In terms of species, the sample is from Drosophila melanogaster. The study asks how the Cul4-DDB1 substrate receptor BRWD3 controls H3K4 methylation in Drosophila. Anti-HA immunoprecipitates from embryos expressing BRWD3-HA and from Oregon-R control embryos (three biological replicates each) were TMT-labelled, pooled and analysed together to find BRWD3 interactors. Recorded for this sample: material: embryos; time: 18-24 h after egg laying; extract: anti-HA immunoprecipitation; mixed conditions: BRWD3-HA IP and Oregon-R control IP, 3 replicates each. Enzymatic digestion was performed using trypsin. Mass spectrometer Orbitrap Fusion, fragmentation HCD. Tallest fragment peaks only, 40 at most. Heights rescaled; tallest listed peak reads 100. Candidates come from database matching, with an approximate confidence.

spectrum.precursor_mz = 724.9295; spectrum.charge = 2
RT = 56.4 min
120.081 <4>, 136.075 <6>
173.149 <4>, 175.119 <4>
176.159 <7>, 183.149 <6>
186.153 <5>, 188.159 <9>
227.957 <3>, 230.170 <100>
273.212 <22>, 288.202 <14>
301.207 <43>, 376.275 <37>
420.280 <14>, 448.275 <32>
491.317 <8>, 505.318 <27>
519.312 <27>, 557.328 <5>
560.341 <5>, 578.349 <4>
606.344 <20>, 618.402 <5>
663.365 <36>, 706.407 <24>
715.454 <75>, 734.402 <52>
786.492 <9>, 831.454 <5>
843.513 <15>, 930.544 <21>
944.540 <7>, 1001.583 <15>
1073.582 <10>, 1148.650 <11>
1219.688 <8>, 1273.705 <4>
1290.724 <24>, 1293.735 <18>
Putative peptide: (tmt)-AFASGAPIEK(tmt)
Confidence: 99%
Calculated monoisotopic mass: 1447.8441 Da
Precursor mass error: +0.3 ppm
Intensity explained: 84%
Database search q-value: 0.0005
Peptide ends: one end was not made by the enzyme
Order not fixed by the main ion series: none
Fragment matches: imm(F) (120.081); intact tag (230.170); a1+ (273.212); b1+ (301.207); y1+ (376.275); a2+ (420.280); b2+ (448.275); a3+ (491.317); y2+ (505.318); b3+ (519.312); a4+ (578.349); b4+ (606.344); y3+ (618.402); b5+ (663.365); a6+ (706.407); y4+ (715.454); b6+ (734.402); y5+ (786.492); b7+ (831.454); y6+ (843.513); y7+ (930.544); b8+ (944.540); y8+ (1001.583); b9+ (1073.582); y9+ (1148.650)